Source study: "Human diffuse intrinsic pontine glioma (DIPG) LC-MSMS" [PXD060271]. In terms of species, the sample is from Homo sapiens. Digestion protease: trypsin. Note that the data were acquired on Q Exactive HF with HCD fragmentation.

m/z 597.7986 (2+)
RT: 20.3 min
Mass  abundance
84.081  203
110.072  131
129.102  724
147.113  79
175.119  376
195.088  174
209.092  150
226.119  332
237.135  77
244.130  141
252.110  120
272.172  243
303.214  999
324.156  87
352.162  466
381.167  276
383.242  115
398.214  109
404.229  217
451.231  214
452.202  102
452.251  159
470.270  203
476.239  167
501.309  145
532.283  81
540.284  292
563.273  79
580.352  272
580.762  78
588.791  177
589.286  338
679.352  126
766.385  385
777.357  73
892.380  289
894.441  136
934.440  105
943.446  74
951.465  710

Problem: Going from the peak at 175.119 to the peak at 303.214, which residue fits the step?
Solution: Gap 128.095: lysine (K), residue mass 128.095.

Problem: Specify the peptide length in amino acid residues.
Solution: 10 residues in total.

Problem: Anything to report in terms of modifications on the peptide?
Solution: No reportable modification.

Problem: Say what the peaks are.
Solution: 175.12 = y1 +R, 303.21 = y2 +K, 532.28 = y4 +ND, 679.35 = y5 +F, 766.39 = y6 +S, 894.44 = y7 +Q, 951.47 = y8 +G, 476.24 = y8 2+, 540.28 = y9 2+ +K, 244.13 = b2 +DK, 777.36 = b7, 892.38 = b8 +D, 934.44 = y8-NH3, 226.12 = b2-H2O, 588.79 = prec-H2O 2+, 589.29 = prec-NH3 2+, 84.08 = imm. K-NH3

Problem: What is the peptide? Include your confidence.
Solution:
  DKGQSFNDKR (firm)

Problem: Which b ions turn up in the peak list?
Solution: b2, b7 and b8.

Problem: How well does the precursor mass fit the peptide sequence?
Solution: The m/z should be 597.7967 in theory, so the error is +3.1 ppm.

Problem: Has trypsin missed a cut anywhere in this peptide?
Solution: The number of missed sites is 2: after K2 and K9.